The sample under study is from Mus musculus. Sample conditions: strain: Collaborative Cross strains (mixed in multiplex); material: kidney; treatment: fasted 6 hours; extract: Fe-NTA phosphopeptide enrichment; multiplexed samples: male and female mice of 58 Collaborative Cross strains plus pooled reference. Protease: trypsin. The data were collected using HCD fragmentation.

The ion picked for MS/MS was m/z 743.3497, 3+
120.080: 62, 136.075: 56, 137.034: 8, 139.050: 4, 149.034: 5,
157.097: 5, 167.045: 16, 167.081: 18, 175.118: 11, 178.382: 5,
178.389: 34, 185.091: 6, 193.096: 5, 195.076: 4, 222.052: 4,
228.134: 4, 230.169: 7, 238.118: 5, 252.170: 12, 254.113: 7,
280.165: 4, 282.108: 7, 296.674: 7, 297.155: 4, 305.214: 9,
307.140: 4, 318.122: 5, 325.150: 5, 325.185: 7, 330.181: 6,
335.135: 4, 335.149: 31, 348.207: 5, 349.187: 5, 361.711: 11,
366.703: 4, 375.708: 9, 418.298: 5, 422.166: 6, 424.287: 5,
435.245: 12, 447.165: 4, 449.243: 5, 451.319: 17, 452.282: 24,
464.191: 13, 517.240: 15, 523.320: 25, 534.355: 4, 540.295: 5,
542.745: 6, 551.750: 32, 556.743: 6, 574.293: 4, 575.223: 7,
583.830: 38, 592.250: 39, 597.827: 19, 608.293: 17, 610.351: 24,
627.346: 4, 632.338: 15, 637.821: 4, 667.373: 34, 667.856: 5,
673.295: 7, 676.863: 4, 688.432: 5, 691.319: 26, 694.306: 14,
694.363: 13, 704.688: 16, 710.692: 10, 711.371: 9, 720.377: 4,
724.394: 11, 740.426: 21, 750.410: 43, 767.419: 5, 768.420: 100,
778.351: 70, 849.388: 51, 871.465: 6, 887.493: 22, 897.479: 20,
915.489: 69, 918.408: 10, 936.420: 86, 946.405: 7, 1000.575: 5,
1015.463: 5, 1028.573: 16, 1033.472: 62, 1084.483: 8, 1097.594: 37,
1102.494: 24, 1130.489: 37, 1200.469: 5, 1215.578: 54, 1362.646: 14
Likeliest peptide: [+304.2071]-FASGTFLS[+79.9663]PSASVQEC[+57.0215]R, probability 99%
PTMs: a TMTpro tag on the N-terminus, phosphorylation on S8 and carbamidomethylation on C16 | Formula: C87[13C]7H148N23[15N]2O33PS | Calculated monoisotopic mass: 2227.0305 Da | Precursor mass error: -1.5 ppm | Intensity explained: 67% | Neutral mass: 2227.027 Da | Stretches of unproven order: none
Peak identities: {"y(1)": 175.118, "y(2)": 335.149, "y(3)": 464.191, "y(4)": 592.250, "y(5)": 691.319, "y(6)": 778.351, "y(7)": 849.388, "y(8)": 936.420, "y(9)": 1033.472, "y(9)^2": 517.240, "y(10)": 1200.469, "b(1)": 452.282, "b(2)": 523.320, "b(3)": 610.351, "b(4)": 667.373, "b(5)": 768.420, "b(6)": 915.489, "b(7)": 1028.573, "y(2)-NH3": 318.122, "y(3)-NH3": 447.165, "y(4)-NH3": 575.223, "y(8)-H2O": 918.408, "y(9)-H2O": 1015.463, "y(10)-H3PO4": 1102.494, "y(10)-H3PO4^2": 551.750, "y(11)-H3PO4": 1215.578, "y(11)-H3PO4^2": 608.293, "y(12)-H3PO4": 1362.646, "b(5)-H2O": 750.410, "b(6)-H2O": 897.479, "b(8)-H3PO4": 1097.594, "a(1)": 424.287, "a(5)": 740.426, "a(6)": 887.493, "a(7)": 1000.575, "precursor-H3PO4^3": 710.692, "int. PS-CO": 157.097, "int. PS-H2O": 167.081, "int. PS": 185.091, "int. VQ": 228.134, "Imm-F": 120.080, "tag ion": 305.214}